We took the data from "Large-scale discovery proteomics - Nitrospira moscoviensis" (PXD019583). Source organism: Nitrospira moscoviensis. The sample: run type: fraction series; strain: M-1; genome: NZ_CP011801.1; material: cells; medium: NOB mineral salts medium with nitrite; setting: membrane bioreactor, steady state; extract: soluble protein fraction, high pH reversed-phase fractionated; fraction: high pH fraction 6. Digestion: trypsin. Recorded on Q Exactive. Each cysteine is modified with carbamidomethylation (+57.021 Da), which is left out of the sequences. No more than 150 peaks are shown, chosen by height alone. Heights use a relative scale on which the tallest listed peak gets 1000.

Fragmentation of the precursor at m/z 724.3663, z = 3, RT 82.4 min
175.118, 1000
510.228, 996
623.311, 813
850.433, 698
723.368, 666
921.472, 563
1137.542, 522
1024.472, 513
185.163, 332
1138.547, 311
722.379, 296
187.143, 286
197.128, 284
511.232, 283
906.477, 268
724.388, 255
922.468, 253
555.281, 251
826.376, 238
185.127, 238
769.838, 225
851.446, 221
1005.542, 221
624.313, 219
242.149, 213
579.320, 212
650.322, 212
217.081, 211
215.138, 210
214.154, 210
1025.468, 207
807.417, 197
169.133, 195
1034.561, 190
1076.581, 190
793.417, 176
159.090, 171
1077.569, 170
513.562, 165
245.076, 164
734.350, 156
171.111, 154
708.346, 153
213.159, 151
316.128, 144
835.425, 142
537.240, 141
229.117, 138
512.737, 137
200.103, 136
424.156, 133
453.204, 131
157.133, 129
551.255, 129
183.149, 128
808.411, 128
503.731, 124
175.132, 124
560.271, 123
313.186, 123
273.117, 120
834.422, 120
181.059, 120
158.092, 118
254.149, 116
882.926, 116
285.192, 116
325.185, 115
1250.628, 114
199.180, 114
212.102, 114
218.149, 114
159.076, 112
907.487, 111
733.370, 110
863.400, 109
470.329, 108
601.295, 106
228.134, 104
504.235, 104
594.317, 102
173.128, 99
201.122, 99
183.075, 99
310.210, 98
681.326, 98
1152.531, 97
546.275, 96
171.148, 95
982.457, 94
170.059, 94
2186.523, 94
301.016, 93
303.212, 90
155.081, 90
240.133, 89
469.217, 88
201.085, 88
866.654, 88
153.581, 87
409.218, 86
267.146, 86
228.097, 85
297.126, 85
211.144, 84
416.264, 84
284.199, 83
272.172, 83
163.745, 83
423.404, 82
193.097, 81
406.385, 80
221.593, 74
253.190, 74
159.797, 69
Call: SGTELIHGNDLLAGAVLGYDR, 0.90
Monoisotopic mass: 2170.1018 Da | Error: -11.4 ppm | Explained intensity: 42% | From protein: HipA-like C-terminal domain-containing protein (NITMOv2_1462, A0A0K2GAI4) | Organism: Nitrospira moscoviensis | Measured neutral mass: 2170.077 Da | Stretches of unproven order: S1-D10, Y19-D20
Explained peaks: {"175.118": "y1", "510.228": "y4", "623.311": "y5", "850.433": "y8", "921.472": "y9", "1137.542": "b11", "1024.472": "b10", "1138.547": "b11 iso1", "722.379": "y6", "511.232": "y4 iso1", "922.468": "y9 iso1", "624.313": "y5 iso1", "242.149": "int LAG", "1025.468": "b10 iso1", "1034.561": "y10", "793.417": "y7", "512.737": "b10^2+", "200.103": "int AGA", "424.156": "int HGND", "453.204": "y3", "503.731": "b10-18^2+", "560.271": "b11-18^2+", "313.186": "int LAGA", "273.117": "y2-17", "158.092": "y1-17", "1250.628": "b12", "228.134": "int GAV", "504.235": "b10-18^2+ iso1", "681.326": "b14-17^2+", "228.097": "b3-18"}